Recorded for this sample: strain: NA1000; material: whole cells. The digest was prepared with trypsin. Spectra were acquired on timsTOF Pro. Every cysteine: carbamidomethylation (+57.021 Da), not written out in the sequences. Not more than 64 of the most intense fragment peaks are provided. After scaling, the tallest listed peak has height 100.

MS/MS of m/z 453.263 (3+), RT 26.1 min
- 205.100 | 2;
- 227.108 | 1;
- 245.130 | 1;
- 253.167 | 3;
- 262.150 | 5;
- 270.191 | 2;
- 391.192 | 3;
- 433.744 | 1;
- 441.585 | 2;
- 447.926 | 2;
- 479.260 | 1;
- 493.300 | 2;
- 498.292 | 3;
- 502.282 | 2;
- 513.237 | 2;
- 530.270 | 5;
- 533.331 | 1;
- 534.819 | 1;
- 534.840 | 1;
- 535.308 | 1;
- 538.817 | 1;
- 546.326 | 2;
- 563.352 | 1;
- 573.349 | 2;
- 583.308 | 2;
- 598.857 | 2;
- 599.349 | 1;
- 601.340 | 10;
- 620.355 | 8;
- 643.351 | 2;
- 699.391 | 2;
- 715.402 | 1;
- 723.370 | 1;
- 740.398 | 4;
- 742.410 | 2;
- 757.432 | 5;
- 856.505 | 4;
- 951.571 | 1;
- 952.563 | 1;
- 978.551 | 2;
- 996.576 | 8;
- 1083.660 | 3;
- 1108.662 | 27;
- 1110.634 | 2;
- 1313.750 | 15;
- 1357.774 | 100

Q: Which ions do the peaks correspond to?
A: [(1357.774, "precursor"), (1108.662, "y9-NH3"), (601.340, "b5"), (620.355, "y10-NH3 2+"), (530.270, "y4-NH3"), (757.432, "y6"), (262.150, "y2"), (856.505, "y7"), (740.398, "y6-NH3"), (498.292, "y8-NH3 2+"), (391.192, "y3"), (502.282, "b4"), (643.351, "y5-NH3"), (205.100, "a2"), (563.352, "y9 2+")]

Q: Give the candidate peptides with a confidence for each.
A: TMIRVPLRESR
ID confidence: 99%